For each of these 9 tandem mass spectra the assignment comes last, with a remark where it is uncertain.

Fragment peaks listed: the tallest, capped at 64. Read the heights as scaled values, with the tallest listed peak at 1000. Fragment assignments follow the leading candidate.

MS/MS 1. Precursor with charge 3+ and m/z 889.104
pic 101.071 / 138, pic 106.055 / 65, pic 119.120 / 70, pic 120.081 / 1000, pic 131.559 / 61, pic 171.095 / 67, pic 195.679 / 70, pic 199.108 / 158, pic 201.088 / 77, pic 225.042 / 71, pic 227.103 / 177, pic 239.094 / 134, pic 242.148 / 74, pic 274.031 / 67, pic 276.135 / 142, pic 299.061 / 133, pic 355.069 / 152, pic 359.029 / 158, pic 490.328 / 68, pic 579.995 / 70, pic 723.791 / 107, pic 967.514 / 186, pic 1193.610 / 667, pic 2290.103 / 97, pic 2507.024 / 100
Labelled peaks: {"967.514": "y9", "1193.610": "y11 +PE", "201.088": "b2 +EA", "199.108": "int PE-CO", "227.103": "int PE", "242.148": "int LQ", "276.135": "int FQ", "101.071": "immonium Q", "120.081": "immonium F"}
Rank 1: EALQQYMSFQFVPEPSTLDAHVK
Estimated confidence: low
Neutral mass: 2664.290 Da

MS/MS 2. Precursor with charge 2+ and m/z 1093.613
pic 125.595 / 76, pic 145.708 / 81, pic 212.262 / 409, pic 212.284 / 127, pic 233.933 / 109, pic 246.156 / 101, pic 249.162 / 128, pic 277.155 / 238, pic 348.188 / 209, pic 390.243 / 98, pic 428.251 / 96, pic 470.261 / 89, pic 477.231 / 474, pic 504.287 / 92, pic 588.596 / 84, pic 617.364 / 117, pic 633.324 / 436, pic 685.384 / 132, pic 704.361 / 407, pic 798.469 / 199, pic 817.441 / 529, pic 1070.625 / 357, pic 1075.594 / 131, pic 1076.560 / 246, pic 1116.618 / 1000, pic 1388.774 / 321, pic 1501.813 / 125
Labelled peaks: {"246.156": "y2 +AR", "1116.618": "y10", "1388.774": "y13 +GSK", "428.251": "b4", "685.384": "b7 +TGV", "798.469": "b8 +I", "1070.625": "b11 +GSK"}
Rank 1: KGEITGVIGSKPPHILSPEAR
Estimated confidence: fairly high
Modifications: none | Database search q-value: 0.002 | Neutral mass: 2185.211 Da | Order not shown by the fragments: K1-I4, T5-V7, G9-K11, P12-E19, A20-R21

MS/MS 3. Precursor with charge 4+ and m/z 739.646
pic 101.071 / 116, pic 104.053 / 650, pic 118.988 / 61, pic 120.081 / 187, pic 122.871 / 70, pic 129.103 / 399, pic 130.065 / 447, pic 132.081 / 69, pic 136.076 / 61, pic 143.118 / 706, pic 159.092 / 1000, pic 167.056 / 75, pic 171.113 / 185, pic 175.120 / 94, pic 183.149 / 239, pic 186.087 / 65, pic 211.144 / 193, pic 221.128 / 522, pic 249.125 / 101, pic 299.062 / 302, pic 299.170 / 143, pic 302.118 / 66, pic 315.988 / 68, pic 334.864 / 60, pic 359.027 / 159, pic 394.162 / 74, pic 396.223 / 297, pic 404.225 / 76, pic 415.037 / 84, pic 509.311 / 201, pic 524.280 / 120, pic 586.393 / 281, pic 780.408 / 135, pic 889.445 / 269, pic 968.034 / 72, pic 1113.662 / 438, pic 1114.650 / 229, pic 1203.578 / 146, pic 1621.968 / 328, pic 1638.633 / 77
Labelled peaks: {"586.393": "y5", "1113.662": "y10", "1621.968": "y15", "404.225": "b3 +KFQ", "889.445": "b8", "1203.578": "b11 +WAG", "129.103": "y1-H2O", "299.170": "int LGQ", "396.223": "int PLGQ", "509.311": "int PLGQL", "101.071": "immonium Q", "104.053": "immonium M", "120.081": "immonium F", "159.092": "immonium W"}
Rank 1: KFQAGELDWAGMPLGQLPTESLPTLKK
Estimated confidence: low
Neutral mass: 2954.555 Da

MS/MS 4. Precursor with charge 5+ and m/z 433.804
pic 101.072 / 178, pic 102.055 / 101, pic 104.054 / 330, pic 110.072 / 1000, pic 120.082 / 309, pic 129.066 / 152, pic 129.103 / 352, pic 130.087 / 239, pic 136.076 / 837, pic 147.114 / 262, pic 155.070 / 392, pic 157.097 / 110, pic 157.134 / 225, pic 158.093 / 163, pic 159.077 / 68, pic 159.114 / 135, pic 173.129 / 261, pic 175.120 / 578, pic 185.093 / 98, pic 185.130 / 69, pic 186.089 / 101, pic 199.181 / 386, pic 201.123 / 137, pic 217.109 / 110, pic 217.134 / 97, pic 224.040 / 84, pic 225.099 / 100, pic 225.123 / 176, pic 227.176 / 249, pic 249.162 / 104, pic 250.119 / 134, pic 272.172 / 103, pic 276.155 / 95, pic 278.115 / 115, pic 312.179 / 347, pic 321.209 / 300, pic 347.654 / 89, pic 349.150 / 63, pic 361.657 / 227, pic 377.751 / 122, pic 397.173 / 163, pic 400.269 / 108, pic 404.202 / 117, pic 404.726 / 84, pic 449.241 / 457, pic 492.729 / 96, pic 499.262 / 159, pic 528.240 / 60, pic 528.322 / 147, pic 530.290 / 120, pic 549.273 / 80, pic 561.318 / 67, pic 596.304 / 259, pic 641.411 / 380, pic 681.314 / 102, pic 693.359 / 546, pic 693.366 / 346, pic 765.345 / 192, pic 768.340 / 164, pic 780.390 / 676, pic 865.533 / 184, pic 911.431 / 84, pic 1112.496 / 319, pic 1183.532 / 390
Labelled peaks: {"175.120": "y1 +R", "312.179": "y2 +H", "449.241": "y3 +H", "225.123": "y3++", "596.304": "y4 +F", "693.359": "y5 +P", "780.390": "y6 +S", "911.431": "y7 +M", "129.066": "b2 +AG", "397.173": "b8++", "1183.532": "b11 +LYN", "158.093": "y1-NH3", "101.072": "a2", "157.097": "int SP-CO", "159.077": "int AS", "185.093": "int SP", "186.089": "int NA", "225.099": "int SH", "250.119": "int YN-CO", "278.115": "int YN", "349.150": "int YNA", "104.054": "immonium M", "110.072": "immonium H", "120.082": "immonium F", "136.076": "immonium Y"}
Rank 1: AGASHMTHLYNAMSPFHHR
Estimated confidence: high
Modifications: none | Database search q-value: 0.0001 | Neutral mass: 2163.984 Da | Order not shown by the fragments: A1-G2, A3-H8, L9-N11

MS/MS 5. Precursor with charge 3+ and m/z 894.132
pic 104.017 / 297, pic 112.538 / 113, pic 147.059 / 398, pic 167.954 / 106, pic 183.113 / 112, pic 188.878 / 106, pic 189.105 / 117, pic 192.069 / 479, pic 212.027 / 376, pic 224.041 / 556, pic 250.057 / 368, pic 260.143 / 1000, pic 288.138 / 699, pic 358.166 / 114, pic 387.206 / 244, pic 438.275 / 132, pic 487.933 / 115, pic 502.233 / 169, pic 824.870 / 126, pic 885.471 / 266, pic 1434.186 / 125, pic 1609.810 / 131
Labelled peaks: {"885.471": "y8", "288.138": "b2 +C[+71.0371]L", "387.206": "b3 +V", "502.233": "b4 +D", "147.059": "a1", "260.143": "a2"}
Rank 1: C[+71.0371]LVDIGAEAPVQIIC[+71.0371]GAPNVDKGQK
Estimated confidence: low
Neutral mass: 2679.374 Da

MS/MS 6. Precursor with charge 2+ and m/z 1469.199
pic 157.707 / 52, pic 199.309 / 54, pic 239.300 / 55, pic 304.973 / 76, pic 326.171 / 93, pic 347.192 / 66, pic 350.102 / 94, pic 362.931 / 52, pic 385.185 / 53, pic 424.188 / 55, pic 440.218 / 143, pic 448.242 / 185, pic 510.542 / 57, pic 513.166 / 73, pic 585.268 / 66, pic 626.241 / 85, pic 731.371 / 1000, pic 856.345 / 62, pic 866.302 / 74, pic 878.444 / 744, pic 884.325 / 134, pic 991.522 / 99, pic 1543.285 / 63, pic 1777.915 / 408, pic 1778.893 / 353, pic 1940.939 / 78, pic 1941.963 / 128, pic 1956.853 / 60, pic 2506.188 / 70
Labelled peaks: {"347.192": "y3 +AEK", "448.242": "y4 +T", "731.371": "y6 +PW", "878.444": "y7 +F", "991.522": "y8 +I", "1777.915": "y15", "884.325": "b7", "856.345": "a7", "326.171": "int PDL", "350.102": "int SDM(ox)", "385.185": "int PWT", "424.188": "int M(ox)YL", "440.218": "int YLY", "513.166": "int SDM(ox)Y", "585.268": "int PWTAE"}
Rank 1: IEESDM(ox)YLYPDLNTFVIFPWTAEK
Estimated confidence: fairly high
Modifications: oxidation on M6 | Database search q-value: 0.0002 | Neutral mass: 2936.383 Da | Order not shown by the fragments: I1-Y7, L8-Y9, P10-V16, P19-W20, A22-K24

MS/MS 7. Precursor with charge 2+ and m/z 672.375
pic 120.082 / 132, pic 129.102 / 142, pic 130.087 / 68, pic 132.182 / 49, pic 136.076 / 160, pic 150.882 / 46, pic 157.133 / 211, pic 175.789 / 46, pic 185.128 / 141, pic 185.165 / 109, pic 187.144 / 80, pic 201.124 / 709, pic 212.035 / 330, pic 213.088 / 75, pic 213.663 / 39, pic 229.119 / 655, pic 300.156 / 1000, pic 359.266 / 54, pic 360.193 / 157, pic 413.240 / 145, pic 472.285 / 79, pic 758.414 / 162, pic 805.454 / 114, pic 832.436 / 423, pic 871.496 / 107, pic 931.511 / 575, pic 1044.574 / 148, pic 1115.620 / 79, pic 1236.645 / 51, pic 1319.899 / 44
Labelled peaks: {"359.266": "y3 +VIK", "832.436": "y7", "931.511": "y8 +V", "229.119": "b2 +DI", "300.156": "b3 +A", "413.240": "b4 +I", "129.102": "y1-H2O", "130.087": "y1-NH3", "201.124": "a2", "157.133": "int IA-CO", "185.128": "int IA"}
Rank 1: DIAIVTENEVIK
Estimated confidence: fairly high
Modifications: none | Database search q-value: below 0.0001 | Neutral mass: 1342.735 Da | Order not shown by the fragments: D1-I2, T6-E9, V10-K12

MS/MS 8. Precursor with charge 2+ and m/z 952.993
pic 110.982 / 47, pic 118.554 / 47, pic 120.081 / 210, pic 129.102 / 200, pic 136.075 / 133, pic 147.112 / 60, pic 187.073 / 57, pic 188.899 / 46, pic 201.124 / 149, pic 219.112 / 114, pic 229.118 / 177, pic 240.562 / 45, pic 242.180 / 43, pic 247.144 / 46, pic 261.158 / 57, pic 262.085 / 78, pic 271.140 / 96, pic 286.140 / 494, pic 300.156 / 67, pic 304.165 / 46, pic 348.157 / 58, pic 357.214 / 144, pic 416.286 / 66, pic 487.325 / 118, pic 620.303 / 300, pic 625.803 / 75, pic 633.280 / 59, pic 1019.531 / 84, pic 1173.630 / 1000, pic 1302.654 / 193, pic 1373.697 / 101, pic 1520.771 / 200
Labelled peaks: {"147.112": "y1 +K", "416.286": "y4 +GVL", "487.325": "y5 +A", "1173.630": "y12", "1302.654": "y13 +E", "1373.697": "y14 +A", "1520.771": "y15 +F", "229.118": "b2 +VE", "286.140": "b3 +G", "129.102": "y1-H2O", "201.124": "a2", "187.073": "int EG", "219.112": "int FA", "247.144": "int VF", "262.085": "int SC[+71.0371]", "304.165": "int GVF", "348.157": "int FAE", "120.081": "immonium F"}
Rank 1: VEGVFAEPGSC[+71.0371]ASIAGVLK
Estimated confidence: fairly high
Neutral mass: 1903.971 Da

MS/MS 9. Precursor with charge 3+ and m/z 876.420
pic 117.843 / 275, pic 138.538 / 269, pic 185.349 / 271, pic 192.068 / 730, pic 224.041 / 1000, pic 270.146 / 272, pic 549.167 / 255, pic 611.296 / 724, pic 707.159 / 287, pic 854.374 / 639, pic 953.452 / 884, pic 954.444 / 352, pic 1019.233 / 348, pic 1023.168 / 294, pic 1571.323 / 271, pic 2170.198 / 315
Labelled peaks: {"611.296": "y4", "854.374": "y6 +QD", "953.452": "y7 +V", "270.146": "b3-H2O"}
Rank 1: VTSSIEVQDAEVSESIVQDYWSR
Estimated confidence: low
Neutral mass: 2626.238 Da

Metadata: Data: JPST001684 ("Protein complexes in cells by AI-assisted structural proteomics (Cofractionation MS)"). Sample: Bacillus subtilis subsp. subtilis str. 168. B. subtilis 168 cells crosslinked in cell with DSSO or untreated, lysed, native size-exclusion co-fractionation, trypsin digestion, C18 cleanup; label-free LC-MS/MS on Q Exactive HF with Ultimate 3000, 90 min gradient; MaxQuant peak lists. The proteins underwent trypsin digestion.